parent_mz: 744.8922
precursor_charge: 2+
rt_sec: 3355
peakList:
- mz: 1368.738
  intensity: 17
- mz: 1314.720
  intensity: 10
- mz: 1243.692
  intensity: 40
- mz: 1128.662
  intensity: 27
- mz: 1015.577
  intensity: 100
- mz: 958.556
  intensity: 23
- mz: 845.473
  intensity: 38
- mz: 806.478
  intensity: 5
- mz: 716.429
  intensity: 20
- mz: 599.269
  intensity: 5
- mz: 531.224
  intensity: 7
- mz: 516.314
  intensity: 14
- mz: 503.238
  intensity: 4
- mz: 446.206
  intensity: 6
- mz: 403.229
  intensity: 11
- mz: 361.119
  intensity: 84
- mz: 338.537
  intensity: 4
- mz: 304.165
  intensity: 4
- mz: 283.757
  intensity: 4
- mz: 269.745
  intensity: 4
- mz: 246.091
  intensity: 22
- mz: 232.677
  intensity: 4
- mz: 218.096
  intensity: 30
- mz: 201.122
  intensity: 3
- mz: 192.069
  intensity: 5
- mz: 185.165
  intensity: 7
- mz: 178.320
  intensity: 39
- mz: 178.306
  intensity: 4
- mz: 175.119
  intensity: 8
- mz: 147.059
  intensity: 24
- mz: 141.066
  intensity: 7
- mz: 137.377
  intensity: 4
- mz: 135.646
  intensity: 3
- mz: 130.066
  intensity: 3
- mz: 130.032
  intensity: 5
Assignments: 1015.577 = y9, 361.119 = b3, 1243.692 = y11, 845.473 = y7, 218.096 = a2, 1128.662 = y10, 147.059 = a1, 958.556 = y8, 246.091 = b2, 716.429 = y6, 516.314 = y4, 403.229 = y3, 1314.720 = y12, 175.119 = y1, 531.224 = b5, 304.165 = y2, 201.122 = int. TV
Call: C[Propionamide]ADLGLETVIVER
ID confidence: 99%
Mods: propionamide on C1
Chemical formula: C63H109N17O22S
Intensity explained: 78%
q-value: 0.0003
Observed mass: 1487.770 Da

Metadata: Conditions of this sample: organism: Arabidopsis thaliana; material: recombinant DMC1 protein purified from Escherichia coli; treatment: in vitro ubiquitination assay. enzyme=trypsin. Analysis was carried out on Orbitrap Fusion Lumos.